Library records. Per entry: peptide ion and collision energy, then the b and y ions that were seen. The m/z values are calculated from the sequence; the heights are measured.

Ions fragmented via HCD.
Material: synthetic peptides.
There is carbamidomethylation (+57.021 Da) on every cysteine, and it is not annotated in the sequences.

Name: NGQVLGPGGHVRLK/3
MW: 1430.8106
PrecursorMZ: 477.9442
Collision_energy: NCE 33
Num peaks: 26
147.113 4 y1+
172.072 12 b2+
260.197 2 y2+
300.130 21 b3+
326.716 2 y5++
355.227 3 y6++
383.738 4 y7++
399.199 4 b4+
416.298 5 y3+
432.264 50 y8++
459.233 1 b10++
460.775 100 y9++
512.283 1 b5+
515.366 7 y4+
517.317 57 y10++
566.851 26 y11++
569.304 1 b6+
630.880 2 y12++
652.425 5 y5+
659.391 5 y13++
709.447 4 y6+
766.468 10 y7+
863.521 9 y8+
920.542 15 y9+
1033.626 4 y10+
1132.695 1 y11+

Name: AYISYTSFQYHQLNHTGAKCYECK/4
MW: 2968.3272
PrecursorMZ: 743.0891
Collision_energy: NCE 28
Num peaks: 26
147.113 5 y1+
235.108 60 b2+
307.143 9 y2+
348.192 10 b3+
435.224 6 b4+
627.274 4 y10++
699.335 3 b6+
728.663 7 y17+++
737.692 7 b19+++
740.837 4 y12++
757.674 12 y18+++
786.367 4 b7+
791.356 41 y19+++
804.867 7 y13++
845.711 43 y20+++
873.396 13 y14++
874.721 100 y21+++
912.416 52 y22+++
954.928 11 y15++
1015.434 6 y8+
1018.957 9 y16++
1092.491 7 y17++
1116.481 4 y9+
1136.007 7 y18++
1186.531 9 y19++
1311.579 3 y21++

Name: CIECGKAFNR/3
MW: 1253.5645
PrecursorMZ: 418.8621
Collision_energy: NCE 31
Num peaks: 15
175.119 16 y1+
274.122 9 b2+
289.162 16 y2+
318.185 7 y5++
346.696 15 y6++
403.165 6 b3+
426.711 67 y7++
436.230 43 y3+
491.232 65 y8++
507.267 100 y4+
547.774 28 y9++
635.362 11 y5+
692.384 45 y6+
852.414 14 y7+
981.457 3 y8+

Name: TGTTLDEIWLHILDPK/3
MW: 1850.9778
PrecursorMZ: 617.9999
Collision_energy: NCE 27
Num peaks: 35
147.113 3 y1+
159.076 9 b2+
244.166 100 y2+
260.124 6 b3+
359.193 2 y3+
361.172 2 b4+
361.713 1 y6++
418.255 1 y7++
472.277 1 y4+
474.256 2 b5+
511.295 1 y8++
567.837 1 y9++
585.361 2 y5+
589.283 1 b6+
632.358 2 y10++
634.320 1 b11++
689.872 9 y11++
690.862 3 b12++
718.325 1 b7+
722.420 4 y6+
746.414 9 y12++
747.404 4 b13++
796.938 16 y13++
804.917 4 b14++
831.409 1 b8+
835.504 3 y7+
847.462 4 y14++
875.972 3 y15++
1017.489 1 b9+
1021.583 6 y8+
1130.573 1 b10+
1134.667 1 y9+
1263.710 1 y10+
1378.737 1 y11+
1380.716 1 b12+

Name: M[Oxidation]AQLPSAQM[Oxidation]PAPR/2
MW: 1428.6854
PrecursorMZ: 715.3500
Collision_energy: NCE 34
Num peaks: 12
175.119 6 y1+
219.080 15 b2+
272.172 9 y2+
347.138 65 b3+
440.262 6 y4+
460.222 25 b4+
485.742 15 y9++
786.393 5 y7+
873.425 7 y8+
970.477 100 y9+
1083.562 13 y10+
1211.620 4 y11+

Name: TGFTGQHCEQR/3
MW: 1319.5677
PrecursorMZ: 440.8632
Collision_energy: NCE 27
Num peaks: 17
159.076 26 b2+
175.119 4 y1+
303.178 13 y2+
306.145 7 b3+
365.158 14 y5++
407.193 1 b4+
429.188 5 y6++
432.220 5 y3+
457.698 39 y7++
508.222 100 y8++
581.757 74 y9++
592.251 20 y4+
610.267 94 y10++
729.310 20 y5+
857.368 2 y6+
914.390 8 y7+
1015.437 3 y8+

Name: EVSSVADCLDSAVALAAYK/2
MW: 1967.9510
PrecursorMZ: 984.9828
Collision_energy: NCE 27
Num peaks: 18
147.113 23 y1+
229.118 26 b2+
310.176 19 y2+
316.150 12 b3+
381.213 33 y3+
452.250 40 y4+
502.251 14 b5+
565.334 28 y5+
573.288 12 b6+
636.372 50 y6+
735.440 18 y7+
806.477 18 y8+
893.509 20 y9+
1008.536 50 y10+
1121.620 28 y11+
1281.651 33 y12+
1396.678 49 y13+
1467.715 100 y14+

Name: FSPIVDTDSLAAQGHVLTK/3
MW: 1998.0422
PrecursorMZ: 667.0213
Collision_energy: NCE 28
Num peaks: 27
147.113 14 y1+
235.108 28 b2+
248.160 13 y2+
327.700 2 y6++
332.160 3 b3+
361.245 13 y3+
391.730 4 y7++
427.248 11 y8++
445.245 4 b4+
460.313 5 y4+
462.767 10 y9++
519.309 3 y10++
544.313 3 b5+
597.372 5 y5+
620.338 4 y12++
654.393 24 y6+
670.862 14 y13++
728.376 47 y14++
777.910 100 y15++
782.452 19 y7+
834.452 27 y16++
853.489 29 y8+
882.978 72 y17++
924.526 25 y9+
926.976 6 b18++
1124.642 4 y11+
1455.744 3 y14+

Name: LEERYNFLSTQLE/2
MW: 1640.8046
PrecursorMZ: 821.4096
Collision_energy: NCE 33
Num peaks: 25
148.060 48 y1+
243.134 23 b2+
261.145 61 y2+
372.177 10 b3+
389.203 7 y3+
403.196 3 b6++
476.730 20 b7++
490.251 4 y4+
528.278 24 b4+
533.272 13 b8++
576.788 9 b9++
577.283 10 y5+
627.312 3 b10++
635.825 3 y10++
691.341 15 b5+
747.883 5 b12++
805.384 34 b6+
951.478 3 y8+
952.452 79 b7+
1065.536 100 b8+
1152.568 40 b9+
1253.616 26 b10+
1270.643 7 y10+
1381.675 43 b11+
1399.685 8 y11+

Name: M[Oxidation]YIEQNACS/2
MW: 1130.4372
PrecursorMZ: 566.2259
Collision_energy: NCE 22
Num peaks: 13
106.050 13 y1+
266.081 97 y2+
311.106 14 b2+
337.118 11 y3+
424.190 24 b3+
451.161 7 y4+
553.233 16 b4+
579.219 7 y5+
681.291 19 b5+
708.262 7 y6+
795.334 40 b6+
866.371 100 b7+
1026.402 7 b8+

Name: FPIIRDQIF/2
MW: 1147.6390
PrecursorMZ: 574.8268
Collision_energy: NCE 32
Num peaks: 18
166.086 37 y1+
245.128 25 b2+
279.170 9 y2+
358.213 7 b3+
371.716 2 b6++
407.229 1 y3+
435.745 23 b7++
471.297 1 b4+
492.287 6 b8++
501.293 49 y8++
627.398 4 b5+
678.357 20 y5+
742.425 7 b6+
791.441 77 y6+
870.483 43 b7+
904.525 100 y7+
983.567 14 b8+
1001.578 53 y8+

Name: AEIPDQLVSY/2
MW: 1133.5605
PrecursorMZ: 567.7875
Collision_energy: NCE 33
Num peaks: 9
182.081 84 y1+
201.087 48 b2+
269.113 100 y2+
314.171 8 b3+
411.224 3 b4+
654.309 28 b6+
767.393 20 b7+
866.462 5 b8+
953.494 4 b9+

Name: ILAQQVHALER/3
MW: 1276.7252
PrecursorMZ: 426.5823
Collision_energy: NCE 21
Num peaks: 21
175.119 1 y1+
227.175 12 b2+
298.213 1 b3+
304.162 1 y2+
313.174 1 y5++
362.709 1 y6++
395.732 1 b7++
417.246 1 y3+
426.738 3 y7++
431.251 1 b8++
488.283 2 y4+
490.767 5 y8++
526.286 100 y9++
554.330 1 b5+
582.828 35 y10++
625.342 4 y5+
653.398 1 b6+
724.410 2 y6+
852.469 3 y7+
861.494 1 b8+
980.527 1 y8+

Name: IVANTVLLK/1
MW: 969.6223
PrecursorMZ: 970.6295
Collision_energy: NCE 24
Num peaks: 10
373.281 45 y3+
472.349 30 y4+
499.287 46 b5+
573.397 27 y5+
598.356 100 b6+
687.440 21 y6+
711.440 98 b7+
758.477 48 y7+
824.524 80 b8+
857.545 8 y8+